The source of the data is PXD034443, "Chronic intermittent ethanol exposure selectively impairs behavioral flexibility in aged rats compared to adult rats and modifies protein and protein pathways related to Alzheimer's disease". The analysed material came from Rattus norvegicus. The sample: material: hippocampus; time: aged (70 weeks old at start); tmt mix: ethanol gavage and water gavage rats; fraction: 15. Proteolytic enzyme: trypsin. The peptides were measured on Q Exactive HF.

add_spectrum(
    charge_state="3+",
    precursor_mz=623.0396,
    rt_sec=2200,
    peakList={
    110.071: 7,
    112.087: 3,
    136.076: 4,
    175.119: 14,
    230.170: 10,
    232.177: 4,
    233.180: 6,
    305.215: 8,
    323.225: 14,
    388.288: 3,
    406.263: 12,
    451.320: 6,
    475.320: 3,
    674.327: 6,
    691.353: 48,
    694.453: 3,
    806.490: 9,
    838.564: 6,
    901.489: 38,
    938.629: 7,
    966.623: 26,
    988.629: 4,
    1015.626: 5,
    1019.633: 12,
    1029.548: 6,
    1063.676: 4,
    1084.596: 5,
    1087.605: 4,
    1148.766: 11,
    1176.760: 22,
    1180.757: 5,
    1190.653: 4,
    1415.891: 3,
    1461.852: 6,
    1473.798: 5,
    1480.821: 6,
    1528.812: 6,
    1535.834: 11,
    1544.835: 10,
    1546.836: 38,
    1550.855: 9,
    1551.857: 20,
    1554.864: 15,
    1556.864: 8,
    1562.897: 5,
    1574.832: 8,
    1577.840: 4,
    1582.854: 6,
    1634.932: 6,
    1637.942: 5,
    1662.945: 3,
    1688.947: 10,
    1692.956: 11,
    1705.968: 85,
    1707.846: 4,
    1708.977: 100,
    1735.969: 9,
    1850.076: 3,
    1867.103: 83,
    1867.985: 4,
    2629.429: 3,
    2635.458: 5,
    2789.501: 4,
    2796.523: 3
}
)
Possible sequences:
1) [+304.2071]-TK[+304.2071]QPIPAAYNR: high, 99%
PTMs: a TMTpro tag on the N-terminus and a TMTpro tag on K2 | Calculated mass: 1866.0973 Da | Precursor error: -0.2 ppm | Backbone bonds with an ion: 7 of 10 | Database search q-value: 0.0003 | Protein match: Parafibromin (Cdc73, Q4V8C8) | Residues the ladder does not order: P6-A8, Y9-N10
Marked peaks: 112.09: R-NH3 immonium, 136.08: Y immonium, 175.12: y1, 305.22: intact tag, 406.26: b1, 674.33: y6-NH3, 691.35: y6, 838.56: b2, 901.49: y8, 938.63: a3, 966.62: b3, 1029.55: y9, 1063.68: b4, 1148.77: a5, 1176.76: b5, 1415.89: b8, 1461.85: y10, 1867.10: precursor